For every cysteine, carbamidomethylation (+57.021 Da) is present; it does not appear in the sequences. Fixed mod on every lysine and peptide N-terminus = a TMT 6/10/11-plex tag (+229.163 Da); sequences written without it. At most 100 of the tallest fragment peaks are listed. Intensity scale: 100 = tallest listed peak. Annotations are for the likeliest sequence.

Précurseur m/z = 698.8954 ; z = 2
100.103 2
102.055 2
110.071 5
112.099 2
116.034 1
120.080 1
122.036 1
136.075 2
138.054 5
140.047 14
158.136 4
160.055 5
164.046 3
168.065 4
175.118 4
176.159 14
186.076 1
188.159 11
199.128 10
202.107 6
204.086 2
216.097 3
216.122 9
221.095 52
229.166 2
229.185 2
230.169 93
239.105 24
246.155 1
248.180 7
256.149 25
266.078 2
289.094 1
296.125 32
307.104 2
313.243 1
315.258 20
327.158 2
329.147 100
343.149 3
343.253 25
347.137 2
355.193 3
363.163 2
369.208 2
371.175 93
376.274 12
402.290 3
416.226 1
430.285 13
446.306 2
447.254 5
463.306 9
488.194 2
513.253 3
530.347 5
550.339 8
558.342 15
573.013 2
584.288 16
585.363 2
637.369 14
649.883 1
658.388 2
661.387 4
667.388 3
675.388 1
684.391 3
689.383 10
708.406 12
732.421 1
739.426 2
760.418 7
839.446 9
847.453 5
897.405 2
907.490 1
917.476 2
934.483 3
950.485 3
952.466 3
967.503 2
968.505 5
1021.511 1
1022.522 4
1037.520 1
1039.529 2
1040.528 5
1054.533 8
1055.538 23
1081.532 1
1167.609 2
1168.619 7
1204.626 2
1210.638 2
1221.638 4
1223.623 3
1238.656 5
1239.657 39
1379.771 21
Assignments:
230.169  intact tag
315.258  a1
343.253  b1
376.274  y1
402.290  a2
430.285  b2
463.306  y2
530.347  a3
550.339  y3
558.342  b3
637.369  y4
661.387  a4
689.383  b4
708.406  y5
732.421  a5
760.418  b5
839.446  y6
847.453  b6
934.483  b7
950.485  y7-NH3
967.503  y7
1021.511  b8
1054.533  y8
Putative IDs:
1. LSQMASSSK (prob. 0.99)
Modified residues: only the fixed ones
Calculated monoisotopic mass: 1395.7797 Da
Share of listed intensity explained: 30%
Cleavages seen: 8 of 8
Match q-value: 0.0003
Protein match: IMD domain-containing protein (NEMVEDRAFT_v1g210210, A7SCN5)
Protein positions: 552-560
Organism: Nematostella vectensis
Precursor neutral mass: 1395.776 Da
Order taken from the database: none

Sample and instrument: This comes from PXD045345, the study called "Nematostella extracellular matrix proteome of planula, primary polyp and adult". Sample source (organism): Nematostella vectensis. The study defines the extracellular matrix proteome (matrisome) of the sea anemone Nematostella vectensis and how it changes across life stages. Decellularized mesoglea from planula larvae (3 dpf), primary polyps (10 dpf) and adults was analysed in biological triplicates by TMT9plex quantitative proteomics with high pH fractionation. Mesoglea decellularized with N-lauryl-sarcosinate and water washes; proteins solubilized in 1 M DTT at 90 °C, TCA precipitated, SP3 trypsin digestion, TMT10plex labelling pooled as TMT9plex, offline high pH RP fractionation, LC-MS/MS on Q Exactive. The sample: material: decellularized mesoglea (extracellular matrix). The proteins were cleaved with trypsin. Acquisition instrument: Q Exactive.